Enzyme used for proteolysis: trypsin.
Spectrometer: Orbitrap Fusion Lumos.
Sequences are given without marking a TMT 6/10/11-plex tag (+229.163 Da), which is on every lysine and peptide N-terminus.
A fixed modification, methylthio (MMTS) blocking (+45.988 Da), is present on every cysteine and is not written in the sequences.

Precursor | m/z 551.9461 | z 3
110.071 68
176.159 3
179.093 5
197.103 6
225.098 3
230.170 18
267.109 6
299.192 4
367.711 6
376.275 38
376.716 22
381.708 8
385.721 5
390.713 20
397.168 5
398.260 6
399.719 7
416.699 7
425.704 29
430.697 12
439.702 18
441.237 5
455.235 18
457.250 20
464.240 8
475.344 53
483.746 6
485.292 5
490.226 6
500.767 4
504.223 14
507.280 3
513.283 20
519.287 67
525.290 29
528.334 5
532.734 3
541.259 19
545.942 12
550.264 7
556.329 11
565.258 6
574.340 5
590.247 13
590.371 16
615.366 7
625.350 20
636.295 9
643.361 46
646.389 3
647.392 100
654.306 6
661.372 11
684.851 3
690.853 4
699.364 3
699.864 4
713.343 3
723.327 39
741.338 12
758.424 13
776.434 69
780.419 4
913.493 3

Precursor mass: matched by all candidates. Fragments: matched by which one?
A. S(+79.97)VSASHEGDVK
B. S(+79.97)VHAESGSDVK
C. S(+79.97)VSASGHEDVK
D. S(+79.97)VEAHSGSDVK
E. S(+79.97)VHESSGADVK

S(+79.97)VSASHEGDVK, candidate A.

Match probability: 99%
Fragment assignments:
m/z 110.071: immonium H
m/z 197.103: int. SH-CO
m/z 225.098: int. SH
m/z 230.170: cleaved tag
m/z 267.109: int. HE
m/z 376.275: y1
m/z 390.713: b6-H3PO4 2+
m/z 397.168: b1
m/z 398.260: b2-H3PO4
m/z 430.697: b6-H2O 2+
m/z 439.702: b6 2+
m/z 455.235: b7-H3PO4 2+
m/z 457.250: y6 2+
m/z 475.344: y2
m/z 483.746: b8-H3PO4 2+
m/z 485.292: b3-H3PO4
m/z 500.767: y7 2+
m/z 504.223: b7 2+
m/z 519.287: p-H3PO4 3+
m/z 532.734: b8 2+
m/z 541.259: b9-H3PO4 2+
m/z 545.942: p-H2O 3+
m/z 556.329: b4-H3PO4
m/z 565.258: b3-H2O
m/z 590.247: b9 2+
m/z 590.371: y3
m/z 636.295: b4-H2O
m/z 643.361: b5-H3PO4
m/z 647.392: y4
m/z 654.306: b4
m/z 713.343: a5
m/z 723.327: b5-H2O
m/z 741.338: b5
m/z 758.424: y5-H2O
m/z 776.434: y5
m/z 780.419: b6-H3PO4
m/z 913.493: y6